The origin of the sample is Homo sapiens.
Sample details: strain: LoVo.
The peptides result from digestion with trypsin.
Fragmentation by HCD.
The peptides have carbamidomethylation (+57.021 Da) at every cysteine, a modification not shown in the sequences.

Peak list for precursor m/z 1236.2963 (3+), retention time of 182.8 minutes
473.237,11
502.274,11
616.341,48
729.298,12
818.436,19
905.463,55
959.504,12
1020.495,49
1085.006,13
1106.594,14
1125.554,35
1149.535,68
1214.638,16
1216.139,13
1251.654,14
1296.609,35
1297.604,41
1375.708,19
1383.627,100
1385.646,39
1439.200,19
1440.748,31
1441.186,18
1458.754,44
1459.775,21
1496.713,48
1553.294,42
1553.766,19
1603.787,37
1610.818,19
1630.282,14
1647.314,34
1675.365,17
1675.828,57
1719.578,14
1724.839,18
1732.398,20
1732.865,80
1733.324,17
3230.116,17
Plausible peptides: {"MIIGSTNIETELRPSNNLNLLSFEDSTTGGVQQK": "strong"}
Chemical formula: C157H260N44O57S | Precursor mass error: +4.1 ppm | Backbone bonds with an ion: 12 of 33 | Protein match: Bifunctional 3'-5' exonuclease/ATP-dependent helicase WRN (WRN, Q14191) | Position in protein: 298-331 | Stretches of unproven order: M1-S5, T6-I8, T10-R13, P14-L20, G29-K34
Peak annotations: 502.27 -> b5 | 616.34 -> y6 | 818.44 -> y8 | 905.46 -> y9 | 959.50 -> b9 | 1020.50 -> y10 | 1149.54 -> y11 | 1296.61 -> y12 | 1297.60 -> y12+i | 1383.63 -> y13 | 1439.20 -> y26^2 | 1440.75 -> b13-H2O | 1458.75 -> b13 | 1496.71 -> y14